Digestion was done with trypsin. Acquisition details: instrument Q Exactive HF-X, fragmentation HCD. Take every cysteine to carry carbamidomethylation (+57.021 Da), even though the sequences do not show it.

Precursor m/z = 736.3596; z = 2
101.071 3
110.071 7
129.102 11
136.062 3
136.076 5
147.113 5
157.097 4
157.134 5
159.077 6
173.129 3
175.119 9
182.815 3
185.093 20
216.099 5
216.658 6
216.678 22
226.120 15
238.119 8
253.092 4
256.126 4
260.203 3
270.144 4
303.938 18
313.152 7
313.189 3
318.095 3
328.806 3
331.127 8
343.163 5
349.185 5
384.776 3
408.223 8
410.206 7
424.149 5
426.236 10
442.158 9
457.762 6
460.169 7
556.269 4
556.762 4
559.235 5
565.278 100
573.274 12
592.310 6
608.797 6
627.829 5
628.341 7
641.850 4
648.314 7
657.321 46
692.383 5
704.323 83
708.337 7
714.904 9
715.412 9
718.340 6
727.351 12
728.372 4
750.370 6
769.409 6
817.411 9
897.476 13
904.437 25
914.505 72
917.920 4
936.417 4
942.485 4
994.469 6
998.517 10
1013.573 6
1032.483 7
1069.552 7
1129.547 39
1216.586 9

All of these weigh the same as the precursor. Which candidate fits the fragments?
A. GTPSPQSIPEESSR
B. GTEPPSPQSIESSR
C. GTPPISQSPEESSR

A.

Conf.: almost certain, 99%
Peak identities:
y1	175.12
y3	349.19
y6	704.32
y7	817.41
y8	904.44
y9	1032.48
y10	1129.55
y10^2+	565.28
y11	1216.59
y11^2+	608.80
y12^2+	657.32
b2	159.08
b3	256.13
b4	343.16
b10	994.47
y10-H2O^2+	556.27
y10-NH3^2+	556.76
y12-H2O^2+	648.31
b3-H2O	238.12
b8-H2O	750.37
p-H2O^2+	727.35
int. PS-CO	157.10
int. PS	185.09
int. QS	216.10
int. PQ	226.12
int. SPQ	313.15
int. PSPQ	410.21
int. PQSI	426.24
imm(Q)	101.07
Likely also present: EDSQVPATQTLQR/2 at m/z 736.87, with b4 460.17, b5 559.24, y8 914.51, y9 1013.57